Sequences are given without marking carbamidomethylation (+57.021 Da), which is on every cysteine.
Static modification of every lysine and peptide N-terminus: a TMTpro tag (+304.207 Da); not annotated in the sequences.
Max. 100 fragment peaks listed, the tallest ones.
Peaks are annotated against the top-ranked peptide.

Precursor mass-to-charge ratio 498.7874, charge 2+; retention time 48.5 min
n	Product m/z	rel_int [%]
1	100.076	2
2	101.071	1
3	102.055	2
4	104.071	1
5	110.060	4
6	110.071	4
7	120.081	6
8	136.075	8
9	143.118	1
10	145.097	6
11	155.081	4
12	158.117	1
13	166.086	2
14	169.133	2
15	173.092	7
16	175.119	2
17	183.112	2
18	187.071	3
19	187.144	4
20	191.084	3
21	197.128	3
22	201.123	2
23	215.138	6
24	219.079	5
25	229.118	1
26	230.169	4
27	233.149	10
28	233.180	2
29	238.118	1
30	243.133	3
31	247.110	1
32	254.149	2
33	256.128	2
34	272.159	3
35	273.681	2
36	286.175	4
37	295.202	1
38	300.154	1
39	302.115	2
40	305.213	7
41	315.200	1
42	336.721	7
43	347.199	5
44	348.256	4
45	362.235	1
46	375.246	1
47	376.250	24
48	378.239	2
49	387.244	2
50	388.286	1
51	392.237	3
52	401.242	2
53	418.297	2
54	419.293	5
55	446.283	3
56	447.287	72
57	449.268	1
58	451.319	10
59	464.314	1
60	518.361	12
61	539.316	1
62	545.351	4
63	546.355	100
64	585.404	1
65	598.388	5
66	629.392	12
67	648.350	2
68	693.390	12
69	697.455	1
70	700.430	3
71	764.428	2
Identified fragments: 546.355 [b3] | 447.287 [b2] | 376.250 [b1] | 693.390 [b4] | 518.361 [a3] | 629.392 [b4-CH4SO] | 233.149 [y2] | 173.092 [internal-AT] | 305.213 [whole tag] | 215.138 [y2-H2O] | 145.097 [internal-AT-CO] | 219.079 [internal-M[Oxidation]A] | 419.293 [a2] | 155.081 [internal-AT-H2O] | 348.256 [a1] | 286.175 [y3-H2O] | 191.084 [internal-M[Oxidation]A-CO] | 700.430 [b5-CH4SO] | 764.428 [b5] | 247.110 [internal-VM[Oxidation]]
Putative IDs:
  AAVM[Oxidation]ATL	probable
Precursor error: -4.4 ppm | Matched intensity: 69% | Cleavages seen: 5 of 6 | Protein: Methylthioribulose-1-phosphate dehydratase (APIP, Q96GX9) | Position in protein: 120-126 | Species: Homo sapiens | Cleavage: one end was not made by the enzyme

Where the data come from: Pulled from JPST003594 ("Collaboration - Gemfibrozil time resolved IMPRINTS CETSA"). Sample source (organism): Homo sapiens. Sample conditions: strain: PC3; fraction: 7. The protein sample was treated with trypsin for digestion. Acquisition details: instrument Q Exactive, fragmentation HCD.